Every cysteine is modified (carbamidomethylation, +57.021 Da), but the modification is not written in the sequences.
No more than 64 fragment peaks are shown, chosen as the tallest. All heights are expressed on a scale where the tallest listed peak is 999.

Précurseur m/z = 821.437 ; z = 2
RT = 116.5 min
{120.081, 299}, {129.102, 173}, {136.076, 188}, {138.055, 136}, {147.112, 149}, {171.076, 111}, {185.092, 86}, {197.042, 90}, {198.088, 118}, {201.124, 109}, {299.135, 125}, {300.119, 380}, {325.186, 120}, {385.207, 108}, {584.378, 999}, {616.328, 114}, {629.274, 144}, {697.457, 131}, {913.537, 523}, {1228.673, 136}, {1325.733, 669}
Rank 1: GASTPSDISEIPNIIK (confidence 90%)
Mods: none | Elemental formula: C71H120N18O26 | Theoretical neutral mass: 1640.8621 Da | Matched intensity: 79% | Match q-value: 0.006 | From protein: Merozoite surface protein 9, putative (PBANKA_1443300, A0A509B0Y3) | Residues: 556-571 | Measured neutral mass: 1640.859 Da | Order not shown by the fragments: G1-T4, S6-I8, S9-E10, P12-I15
Ion assignments: {"y_1-H2O": 129.102, "y_1": 147.112, "internal PS": 185.092, "b_3-H2O": 198.088, "internal IS": 201.124, "b_4-H2O": 299.135, "internal PSD": 300.119, "internal IPN": 325.186, "y_5": 584.378, "internal PSDISE": 629.274, "y_6": 697.457, "y_8": 913.537, "y_11": 1228.673, "y_12": 1325.733}

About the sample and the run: Digestion enzyme: trypsin. Instrument = Q Exactive Plus.